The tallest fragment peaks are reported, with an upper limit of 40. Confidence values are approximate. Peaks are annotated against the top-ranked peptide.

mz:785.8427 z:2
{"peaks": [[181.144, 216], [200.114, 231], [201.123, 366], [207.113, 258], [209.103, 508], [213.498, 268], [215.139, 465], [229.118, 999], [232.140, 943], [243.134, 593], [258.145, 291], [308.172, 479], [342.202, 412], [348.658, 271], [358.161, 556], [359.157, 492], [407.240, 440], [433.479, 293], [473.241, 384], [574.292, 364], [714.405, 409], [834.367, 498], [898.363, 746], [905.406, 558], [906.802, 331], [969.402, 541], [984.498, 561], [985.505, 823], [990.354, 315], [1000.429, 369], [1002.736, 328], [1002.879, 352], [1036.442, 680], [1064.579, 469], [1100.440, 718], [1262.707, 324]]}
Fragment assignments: 898.363 y7, 969.402 y8 +A, 1100.440 y9 +M, 229.118 b2 +LD, 342.202 b3 +L, 905.406 b8, 258.145 y2-NH3, 834.367 y7-CH4SO, 1036.442 y9-CH4SO, 201.123 a2, 358.161 internal DLE
Peptide: LDLEMAMTDEM[Oxidation]QK
Assignment confidence: 65%
Alternatives: LDLEMAM[Oxidation]TDEMQK (prob. 35%)
Localization is not certain.
Protein match: Pyridoxine 5'-phosphate synthase (pdxJ, Q8KFJ5) | Protein positions: 66-78

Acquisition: Organism(s): Chlorobaculum tepidum TLS. Conditions of this sample: material: whole cell lysate; time: 40 hours post incubation. The sample was digested using trypsin. Peptide fragmentation: HCD.